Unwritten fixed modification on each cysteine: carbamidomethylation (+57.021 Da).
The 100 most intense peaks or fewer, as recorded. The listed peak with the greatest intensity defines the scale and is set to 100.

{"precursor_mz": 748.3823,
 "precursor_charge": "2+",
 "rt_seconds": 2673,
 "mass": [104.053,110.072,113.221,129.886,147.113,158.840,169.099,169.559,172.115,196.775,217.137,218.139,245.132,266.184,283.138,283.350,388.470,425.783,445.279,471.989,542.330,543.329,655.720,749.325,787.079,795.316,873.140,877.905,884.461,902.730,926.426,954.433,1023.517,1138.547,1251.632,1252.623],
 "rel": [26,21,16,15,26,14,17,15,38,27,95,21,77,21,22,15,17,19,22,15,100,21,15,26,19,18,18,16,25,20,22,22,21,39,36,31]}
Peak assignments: y1 +K = 147.113, y4 +GQL = 445.279, y5 +P = 542.330, y9 = 1023.517, y10 +D = 1138.547, y11 +L = 1251.632, b2 +ML = 245.132, b8 = 954.433, a2 = 217.137, internal-PGQ = 283.138, imm M = 104.053, imm H = 110.072, a2 isotope = 218.139, y5 isotope = 543.329
Call: MLLDSEQHPGQLK
Est. probability: 99%
Modifications: none
Monoisotopic mass: 1494.7501 Da
Mass error: -0.0 ppm
Bonds covered: 6 of 12
Observed mass: 1494.750 Da

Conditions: The sample derives from Dicentrarchus labrax. Sample details: material: liver; time: 85 days of feeding. The proteins underwent trypsin digestion. The mass spectrometer used for acquisition was Q Exactive.